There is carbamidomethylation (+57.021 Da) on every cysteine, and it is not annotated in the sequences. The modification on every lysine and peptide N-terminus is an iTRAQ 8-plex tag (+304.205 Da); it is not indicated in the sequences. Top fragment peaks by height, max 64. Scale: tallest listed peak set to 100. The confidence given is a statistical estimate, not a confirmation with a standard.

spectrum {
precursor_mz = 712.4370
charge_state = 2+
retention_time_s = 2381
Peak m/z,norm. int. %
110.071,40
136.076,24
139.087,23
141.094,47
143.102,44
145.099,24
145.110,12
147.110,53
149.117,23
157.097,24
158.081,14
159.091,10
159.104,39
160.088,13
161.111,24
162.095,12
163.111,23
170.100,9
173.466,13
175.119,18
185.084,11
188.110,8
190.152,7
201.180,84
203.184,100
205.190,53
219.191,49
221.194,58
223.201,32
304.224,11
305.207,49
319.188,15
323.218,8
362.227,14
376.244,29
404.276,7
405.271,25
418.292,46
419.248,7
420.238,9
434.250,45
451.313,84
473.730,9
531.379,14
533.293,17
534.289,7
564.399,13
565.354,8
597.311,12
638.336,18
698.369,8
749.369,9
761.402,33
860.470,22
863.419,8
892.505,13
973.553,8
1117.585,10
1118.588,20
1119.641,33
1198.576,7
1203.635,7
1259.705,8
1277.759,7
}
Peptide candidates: {"GGNLDVLK": "good"}
Mods: only the fixed ones; Chemical formula: C49[13C]14H110N16[15N]2O18; Mass error: -4.3 ppm; Cleavages seen: 6 of 7; Measured neutral mass: 1422.859 Da; Residues whose order the peaks leave open: L4-D5
Labelled peaks: y1 at 451.313, cleaved tag at 305.207, b5 at 761.402, b6 at 860.470, b3 at 533.293, b1 at 362.227, y2 at 564.399, b7 at 973.553, b2 at 419.248

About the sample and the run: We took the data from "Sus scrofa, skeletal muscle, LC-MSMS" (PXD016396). Origin (species): Sus scrofa domesticus. Conditions of this sample: run type: fraction series; strain: Duroc x Landrace x Large White crossbred; material: longissimus dorsi skeletal muscle; multiplexed diets: control (1.31% lysine), lysine deficiency (0.83% lysine), lysine rescue, pooled reference; fraction: 12. Proteolysis was carried out with trypsin. Precursors were fragmented using HCD; instrument: Orbitrap Fusion.